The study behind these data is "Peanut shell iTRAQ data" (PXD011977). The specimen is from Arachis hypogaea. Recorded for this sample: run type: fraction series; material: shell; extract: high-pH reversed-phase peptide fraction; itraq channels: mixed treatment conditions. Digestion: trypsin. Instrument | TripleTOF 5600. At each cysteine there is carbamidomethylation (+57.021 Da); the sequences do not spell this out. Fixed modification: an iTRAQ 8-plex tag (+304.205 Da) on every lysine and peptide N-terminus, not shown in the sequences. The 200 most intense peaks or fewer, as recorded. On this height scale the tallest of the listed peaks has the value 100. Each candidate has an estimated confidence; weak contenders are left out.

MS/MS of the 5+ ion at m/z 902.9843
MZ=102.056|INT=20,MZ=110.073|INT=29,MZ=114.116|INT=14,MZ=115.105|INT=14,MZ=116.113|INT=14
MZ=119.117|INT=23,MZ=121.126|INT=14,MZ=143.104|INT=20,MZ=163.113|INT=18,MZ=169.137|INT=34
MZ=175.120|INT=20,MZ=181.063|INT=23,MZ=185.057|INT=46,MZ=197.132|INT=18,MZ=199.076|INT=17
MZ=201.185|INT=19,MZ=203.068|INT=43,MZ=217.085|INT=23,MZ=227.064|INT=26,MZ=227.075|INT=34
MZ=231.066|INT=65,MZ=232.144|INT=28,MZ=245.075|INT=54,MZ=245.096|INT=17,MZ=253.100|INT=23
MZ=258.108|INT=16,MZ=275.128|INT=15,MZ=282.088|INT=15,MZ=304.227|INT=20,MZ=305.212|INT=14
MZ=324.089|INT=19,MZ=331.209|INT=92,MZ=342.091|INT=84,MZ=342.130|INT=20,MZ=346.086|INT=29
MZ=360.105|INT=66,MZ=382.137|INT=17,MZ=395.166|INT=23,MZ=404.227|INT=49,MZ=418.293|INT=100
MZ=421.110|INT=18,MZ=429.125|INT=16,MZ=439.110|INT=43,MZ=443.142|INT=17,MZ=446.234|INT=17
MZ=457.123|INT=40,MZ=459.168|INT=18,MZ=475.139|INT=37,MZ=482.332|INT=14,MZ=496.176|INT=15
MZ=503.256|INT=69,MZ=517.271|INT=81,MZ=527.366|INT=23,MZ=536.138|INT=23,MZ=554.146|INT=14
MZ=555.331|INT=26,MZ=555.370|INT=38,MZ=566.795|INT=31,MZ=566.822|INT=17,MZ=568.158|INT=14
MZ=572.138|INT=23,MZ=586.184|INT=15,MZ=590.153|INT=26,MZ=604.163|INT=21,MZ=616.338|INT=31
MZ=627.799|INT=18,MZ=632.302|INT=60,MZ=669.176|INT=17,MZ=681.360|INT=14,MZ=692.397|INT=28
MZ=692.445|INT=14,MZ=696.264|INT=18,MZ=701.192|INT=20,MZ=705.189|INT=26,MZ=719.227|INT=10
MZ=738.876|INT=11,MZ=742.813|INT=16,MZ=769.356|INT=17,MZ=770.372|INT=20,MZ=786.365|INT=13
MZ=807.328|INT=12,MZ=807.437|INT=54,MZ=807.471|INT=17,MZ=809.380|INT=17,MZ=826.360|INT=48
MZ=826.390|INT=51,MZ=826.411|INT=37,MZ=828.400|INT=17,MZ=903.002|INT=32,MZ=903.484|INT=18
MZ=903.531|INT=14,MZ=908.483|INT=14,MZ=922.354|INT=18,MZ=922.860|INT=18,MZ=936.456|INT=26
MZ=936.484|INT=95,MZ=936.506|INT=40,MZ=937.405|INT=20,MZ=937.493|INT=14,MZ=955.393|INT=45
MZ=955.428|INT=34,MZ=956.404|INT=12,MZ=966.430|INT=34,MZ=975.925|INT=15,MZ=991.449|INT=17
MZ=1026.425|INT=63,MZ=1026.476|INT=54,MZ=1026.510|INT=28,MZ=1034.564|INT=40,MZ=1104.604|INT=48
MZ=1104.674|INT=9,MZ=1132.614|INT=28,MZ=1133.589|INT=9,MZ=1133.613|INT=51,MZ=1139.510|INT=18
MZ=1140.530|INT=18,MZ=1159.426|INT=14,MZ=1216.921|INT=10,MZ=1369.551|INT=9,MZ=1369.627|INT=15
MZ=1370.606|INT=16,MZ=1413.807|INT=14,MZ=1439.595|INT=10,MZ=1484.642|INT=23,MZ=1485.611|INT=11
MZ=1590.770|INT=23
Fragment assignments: y1 = 175.120; y2 = 232.144; y3 = 331.209; y4 = 446.234; y5 = 503.256; y6 = 632.302; y7 = 769.356; y8 = 826.390; y9 = 955.428; y10 = 1026.476; y12++ = 627.799; y14 = 1484.642; y14++ = 742.813; y15++ = 807.328; y17++ = 922.354; y21++ = 1159.426; y22++ = 1216.921; b1 = 418.293; b4 = 807.437; b4++ = 404.227; b5 = 936.484; b6++ = 517.271; b7 = 1132.614; b7++ = 566.795; b8++ = 616.338; b11 = 1590.770; y9-H2O = 937.405; b14-H2O++ = 966.430; a2 = 527.366; a5 = 908.483; a7 = 1104.604; internal-AEG = 258.108; internal-EDD-H2O = 342.091; internal-DEP = 342.130; internal-DDD = 346.086; internal-EDD = 360.105; internal-HDE = 382.137; internal-AEGH = 395.166; immonium E = 102.056; immonium H = 110.073; whole tag = 305.212; tag reporter = 114.116; tag reporter = 115.105; tag reporter = 116.113; tag reporter = 119.117; y17++ isotope = 922.860; b5 isotope = 937.493
Ranking: {"IHHDEPVVEDDEDDEDDDDEDDEDDDIAEGHEGDVGR": "99%"}
Mods: only the fixed ones; Formula: C172[13C]7H260N49[15N]O87; Calculated mass: 4509.7663 Da; Mass error: +26.3 ppm; Bond coverage: 23 of 36; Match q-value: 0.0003; Protein match: NAC-A/B domain-containing protein (Ahy_A06g028770, A0A444YQD3); Position in protein: 19-55; Species: Arachis hypogaea; Order taken from the database: H2-D4, E9-D11, E12-E15, D17-E20, D26-I27